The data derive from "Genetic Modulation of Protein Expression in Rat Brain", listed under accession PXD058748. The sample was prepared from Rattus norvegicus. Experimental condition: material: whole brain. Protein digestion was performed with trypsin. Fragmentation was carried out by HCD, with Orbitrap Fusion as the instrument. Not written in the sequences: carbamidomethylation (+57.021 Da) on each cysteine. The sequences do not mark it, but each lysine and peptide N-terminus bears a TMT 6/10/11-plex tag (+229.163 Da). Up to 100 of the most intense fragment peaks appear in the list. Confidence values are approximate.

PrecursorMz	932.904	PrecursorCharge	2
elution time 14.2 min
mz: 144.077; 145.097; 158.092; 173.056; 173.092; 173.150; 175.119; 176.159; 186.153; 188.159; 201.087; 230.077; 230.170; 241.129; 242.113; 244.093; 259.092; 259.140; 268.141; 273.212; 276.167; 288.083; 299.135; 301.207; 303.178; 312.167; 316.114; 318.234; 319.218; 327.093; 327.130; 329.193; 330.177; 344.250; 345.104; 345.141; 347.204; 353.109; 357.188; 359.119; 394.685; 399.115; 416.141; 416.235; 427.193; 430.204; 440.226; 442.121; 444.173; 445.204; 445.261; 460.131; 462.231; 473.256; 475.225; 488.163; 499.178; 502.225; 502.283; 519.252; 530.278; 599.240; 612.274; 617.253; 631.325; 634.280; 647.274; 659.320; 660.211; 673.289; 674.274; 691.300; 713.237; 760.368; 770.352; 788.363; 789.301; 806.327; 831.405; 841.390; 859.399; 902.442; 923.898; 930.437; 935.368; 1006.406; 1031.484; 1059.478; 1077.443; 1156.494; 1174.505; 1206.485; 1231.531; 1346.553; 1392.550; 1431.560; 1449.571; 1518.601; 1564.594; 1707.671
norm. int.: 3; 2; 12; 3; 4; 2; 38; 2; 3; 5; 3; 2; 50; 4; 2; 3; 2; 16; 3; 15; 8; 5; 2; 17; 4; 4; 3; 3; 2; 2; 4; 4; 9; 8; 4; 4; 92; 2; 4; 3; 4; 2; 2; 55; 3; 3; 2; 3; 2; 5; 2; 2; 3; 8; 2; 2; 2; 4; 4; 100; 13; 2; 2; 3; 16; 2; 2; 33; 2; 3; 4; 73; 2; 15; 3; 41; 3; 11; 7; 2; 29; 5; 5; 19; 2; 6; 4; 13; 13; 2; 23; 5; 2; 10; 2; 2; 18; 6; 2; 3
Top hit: ADGGEEAAEDGDGDATR
Est. probability: 99%
Modified residues: only the fixed ones | Theoretical neutral mass: 1863.7921 Da | Matched intensity: 90% | Backbone bonds with an ion: 16 of 16 | From protein: H/ACA ribonucleoprotein complex subunit DKC1 (Dkc1, P40615) | Residues: 478-494 | Precursor neutral mass: 1863.793 Da
Labelled peaks:
internal AT-28	145.097
y1-17	158.092
internal DG	173.056
internal AT	173.092
y1	175.119
internal EA	201.087
internal DGG	230.077
whole tag	230.170
internal GGE	244.093
internal EE	259.092
y2-17	259.140
a1	273.212
y2	276.167
internal DGD	288.083
b1	301.207
internal GEE	316.114
y3-18	329.193
y3-17	330.177
internal DGDG	345.104
internal GDAT	345.141
y3	347.204
internal DGGE	359.119
b2	416.235
y4-17	445.204
a3	445.261
y4	462.231
b3	473.256
y5-17	502.225
a4	502.283
y5	519.252
b4	530.278
y6-17	617.253
a5	631.325
y6	634.280
b5	659.320
y7-18	673.289
y7-17	674.274
y7	691.300
a6	760.368
b6-18	770.352
b6	788.363
y8-17	789.301
y8	806.327
a7	831.405
b7-18	841.390
b7	859.399
a8	902.442
parent-18^2	923.898
b8	930.437
y9	935.368
y10	1006.406
a9	1031.484
b9	1059.478
y11	1077.443
b10-18	1156.494
b10	1174.505
y12	1206.485
b11	1231.531
b12	1346.553
y14	1392.550
y15-18	1431.560
y15	1449.571
b14	1518.601
y16	1564.594